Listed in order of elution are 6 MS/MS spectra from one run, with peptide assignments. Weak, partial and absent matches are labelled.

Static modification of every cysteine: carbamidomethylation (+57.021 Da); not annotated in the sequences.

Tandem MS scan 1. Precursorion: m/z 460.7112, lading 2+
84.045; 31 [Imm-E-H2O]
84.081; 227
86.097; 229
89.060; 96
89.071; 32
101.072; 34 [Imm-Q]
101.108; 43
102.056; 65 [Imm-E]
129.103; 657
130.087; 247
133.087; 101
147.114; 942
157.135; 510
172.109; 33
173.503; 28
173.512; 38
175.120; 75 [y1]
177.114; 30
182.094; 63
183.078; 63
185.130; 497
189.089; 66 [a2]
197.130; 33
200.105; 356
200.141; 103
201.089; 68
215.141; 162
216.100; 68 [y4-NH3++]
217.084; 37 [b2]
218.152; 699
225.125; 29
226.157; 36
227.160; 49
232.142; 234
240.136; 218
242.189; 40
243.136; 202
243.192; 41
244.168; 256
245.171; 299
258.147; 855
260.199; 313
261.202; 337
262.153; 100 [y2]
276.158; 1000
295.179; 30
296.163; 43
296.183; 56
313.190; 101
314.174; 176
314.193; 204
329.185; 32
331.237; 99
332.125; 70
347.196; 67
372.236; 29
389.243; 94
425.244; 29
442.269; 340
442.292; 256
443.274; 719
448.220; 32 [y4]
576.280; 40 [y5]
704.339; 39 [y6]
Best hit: SEQQADSR
Confidence in the match: highly likely

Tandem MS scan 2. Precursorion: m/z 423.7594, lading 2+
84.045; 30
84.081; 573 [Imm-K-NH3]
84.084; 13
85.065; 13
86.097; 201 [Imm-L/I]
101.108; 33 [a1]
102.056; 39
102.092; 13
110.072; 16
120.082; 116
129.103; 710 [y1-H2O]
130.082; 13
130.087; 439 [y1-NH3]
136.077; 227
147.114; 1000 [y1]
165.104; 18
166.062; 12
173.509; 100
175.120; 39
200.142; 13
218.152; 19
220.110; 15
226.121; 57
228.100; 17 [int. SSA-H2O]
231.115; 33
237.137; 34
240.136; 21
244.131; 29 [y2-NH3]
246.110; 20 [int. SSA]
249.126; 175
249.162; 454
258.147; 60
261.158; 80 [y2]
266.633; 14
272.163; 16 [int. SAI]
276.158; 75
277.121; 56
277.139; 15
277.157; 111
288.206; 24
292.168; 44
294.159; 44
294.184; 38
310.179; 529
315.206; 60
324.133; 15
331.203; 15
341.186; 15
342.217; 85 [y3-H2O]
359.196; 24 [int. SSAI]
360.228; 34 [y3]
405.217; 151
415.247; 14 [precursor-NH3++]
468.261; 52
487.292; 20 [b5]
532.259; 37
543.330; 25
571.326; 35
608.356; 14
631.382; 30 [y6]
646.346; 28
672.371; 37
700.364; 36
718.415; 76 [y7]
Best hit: KSSAIVNK
Confidence in the match: almost certain

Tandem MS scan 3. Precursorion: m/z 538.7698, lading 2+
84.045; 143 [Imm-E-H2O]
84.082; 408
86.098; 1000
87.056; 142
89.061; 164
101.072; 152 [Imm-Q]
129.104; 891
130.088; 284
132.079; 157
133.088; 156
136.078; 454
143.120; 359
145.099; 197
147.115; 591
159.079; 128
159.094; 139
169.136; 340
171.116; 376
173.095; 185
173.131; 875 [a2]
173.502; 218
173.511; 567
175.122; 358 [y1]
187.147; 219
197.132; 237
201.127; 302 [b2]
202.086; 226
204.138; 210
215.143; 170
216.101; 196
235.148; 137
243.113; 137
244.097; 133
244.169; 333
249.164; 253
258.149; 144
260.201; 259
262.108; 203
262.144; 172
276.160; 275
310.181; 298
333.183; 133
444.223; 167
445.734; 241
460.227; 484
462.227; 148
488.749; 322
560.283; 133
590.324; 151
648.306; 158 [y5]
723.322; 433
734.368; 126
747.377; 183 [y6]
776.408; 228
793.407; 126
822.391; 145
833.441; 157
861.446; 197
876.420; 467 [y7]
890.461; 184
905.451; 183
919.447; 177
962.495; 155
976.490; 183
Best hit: TVEVQETDR
Confidence in the match: highly likely

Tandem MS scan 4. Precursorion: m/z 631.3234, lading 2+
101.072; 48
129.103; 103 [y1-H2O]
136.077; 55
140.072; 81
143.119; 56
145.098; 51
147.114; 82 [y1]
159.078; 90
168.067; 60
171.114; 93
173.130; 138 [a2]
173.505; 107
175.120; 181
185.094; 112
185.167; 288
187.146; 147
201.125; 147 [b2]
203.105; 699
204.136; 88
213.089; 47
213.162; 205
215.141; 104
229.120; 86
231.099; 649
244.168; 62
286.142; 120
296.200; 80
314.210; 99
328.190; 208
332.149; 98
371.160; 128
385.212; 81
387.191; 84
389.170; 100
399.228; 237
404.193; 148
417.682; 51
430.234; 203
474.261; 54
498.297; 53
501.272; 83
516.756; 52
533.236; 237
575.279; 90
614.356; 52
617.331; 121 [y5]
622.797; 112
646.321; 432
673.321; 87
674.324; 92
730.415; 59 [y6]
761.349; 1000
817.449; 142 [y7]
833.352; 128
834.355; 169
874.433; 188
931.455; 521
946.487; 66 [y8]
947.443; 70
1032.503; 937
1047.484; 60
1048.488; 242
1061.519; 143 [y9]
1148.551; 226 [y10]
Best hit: ISDESINENLK
Confidence in the match: highly likely

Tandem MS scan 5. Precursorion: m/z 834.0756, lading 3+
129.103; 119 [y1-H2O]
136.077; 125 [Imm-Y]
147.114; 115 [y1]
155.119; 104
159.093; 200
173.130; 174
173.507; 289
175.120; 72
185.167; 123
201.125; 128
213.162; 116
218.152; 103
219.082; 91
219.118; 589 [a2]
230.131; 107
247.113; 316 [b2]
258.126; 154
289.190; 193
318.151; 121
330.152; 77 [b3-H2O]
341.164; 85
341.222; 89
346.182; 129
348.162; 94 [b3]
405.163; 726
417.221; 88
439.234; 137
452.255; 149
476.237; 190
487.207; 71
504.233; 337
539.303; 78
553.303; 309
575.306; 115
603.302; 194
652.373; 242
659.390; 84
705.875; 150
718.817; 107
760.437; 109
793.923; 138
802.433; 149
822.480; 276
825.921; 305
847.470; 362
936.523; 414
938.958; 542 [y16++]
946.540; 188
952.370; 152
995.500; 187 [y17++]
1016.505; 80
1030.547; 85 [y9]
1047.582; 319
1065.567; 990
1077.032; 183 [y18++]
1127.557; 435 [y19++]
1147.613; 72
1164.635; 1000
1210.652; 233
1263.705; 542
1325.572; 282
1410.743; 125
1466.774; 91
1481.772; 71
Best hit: M[Oxidation]VTYLPDEDRYAPIDQIDTTK
Confidence in the match: highly likely

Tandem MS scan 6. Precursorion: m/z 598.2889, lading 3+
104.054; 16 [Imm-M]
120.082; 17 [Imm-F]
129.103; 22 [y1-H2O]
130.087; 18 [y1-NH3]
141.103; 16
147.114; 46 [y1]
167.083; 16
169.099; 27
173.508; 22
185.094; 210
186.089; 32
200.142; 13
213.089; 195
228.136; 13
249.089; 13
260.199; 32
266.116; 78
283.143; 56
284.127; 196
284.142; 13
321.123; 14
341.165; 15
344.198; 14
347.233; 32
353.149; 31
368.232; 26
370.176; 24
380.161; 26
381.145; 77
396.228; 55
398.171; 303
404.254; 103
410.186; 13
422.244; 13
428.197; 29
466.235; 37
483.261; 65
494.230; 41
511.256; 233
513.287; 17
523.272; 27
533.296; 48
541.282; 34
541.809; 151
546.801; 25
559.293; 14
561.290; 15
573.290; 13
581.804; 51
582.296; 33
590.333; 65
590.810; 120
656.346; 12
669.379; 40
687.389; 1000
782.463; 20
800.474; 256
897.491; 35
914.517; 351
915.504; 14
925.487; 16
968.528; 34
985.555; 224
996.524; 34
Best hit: GTMTMDVFNDAHVLNK
Confidence in the match: about even

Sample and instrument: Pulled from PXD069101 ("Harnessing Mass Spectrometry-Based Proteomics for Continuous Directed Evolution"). Biological source: Saccharomyces cerevisiae. The sample: method: nano C18 LC, Orbitrap Fusion DDA, label-free. The proteins had been digested by trypsin. Dissociation method: HCD.